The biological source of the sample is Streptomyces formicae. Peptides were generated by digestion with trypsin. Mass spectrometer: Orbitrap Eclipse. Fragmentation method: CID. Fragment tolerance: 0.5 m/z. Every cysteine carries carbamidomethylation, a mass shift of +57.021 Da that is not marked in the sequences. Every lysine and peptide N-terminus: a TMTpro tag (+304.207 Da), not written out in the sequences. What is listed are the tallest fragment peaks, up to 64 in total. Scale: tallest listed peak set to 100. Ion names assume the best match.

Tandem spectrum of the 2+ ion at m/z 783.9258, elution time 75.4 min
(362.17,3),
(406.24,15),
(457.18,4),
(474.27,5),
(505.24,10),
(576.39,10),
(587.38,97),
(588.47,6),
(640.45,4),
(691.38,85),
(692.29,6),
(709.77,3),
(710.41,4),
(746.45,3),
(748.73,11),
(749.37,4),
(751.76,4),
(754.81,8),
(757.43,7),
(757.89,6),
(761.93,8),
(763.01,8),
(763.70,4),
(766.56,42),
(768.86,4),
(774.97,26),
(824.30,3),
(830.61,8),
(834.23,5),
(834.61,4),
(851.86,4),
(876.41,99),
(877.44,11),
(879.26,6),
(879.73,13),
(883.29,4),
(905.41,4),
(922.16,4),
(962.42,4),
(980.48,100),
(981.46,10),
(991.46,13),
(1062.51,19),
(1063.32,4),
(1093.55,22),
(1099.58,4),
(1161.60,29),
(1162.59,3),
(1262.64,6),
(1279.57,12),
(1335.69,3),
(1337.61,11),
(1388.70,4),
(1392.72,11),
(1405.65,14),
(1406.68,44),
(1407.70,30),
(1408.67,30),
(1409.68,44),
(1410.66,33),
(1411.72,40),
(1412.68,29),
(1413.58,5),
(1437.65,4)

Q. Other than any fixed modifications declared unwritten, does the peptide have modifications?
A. No, nothing to report.

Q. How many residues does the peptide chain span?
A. The peptide is 11 residues long.

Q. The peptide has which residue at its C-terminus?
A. Arginine, symbol R.

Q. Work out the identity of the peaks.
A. {"474.27": "y3+ +WLR", "587.38": "y4+ +L", "876.41": "y7+ +SSD", "991.46": "y8+ +D", "1062.51": "y9+ +A", "1161.60": "y10+ +V", "406.24": "b1+ +T", "505.24": "b2+ +V", "576.39": "b3+ +A", "691.38": "b4+ +D", "980.48": "b7+ +SSD", "1093.55": "b8+ +L", "1279.57": "b9+ +W", "1392.72": "b10+ +L", "457.18": "y3-NH3+", "962.42": "b7-H2O+", "1262.64": "b9-NH3+", "774.97": "p-H2O++", "588.47": "y4+ 13C", "692.29": "b4+ 13C", "877.44": "y7+ 13C", "981.46": "b7+ 13C", "1063.32": "y9+ 13C", "1162.59": "y10+ 13C"}

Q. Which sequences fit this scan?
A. TVADSSDLWLR (99%)

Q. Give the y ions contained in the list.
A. y3, y4, y7, y8, y9 and y10.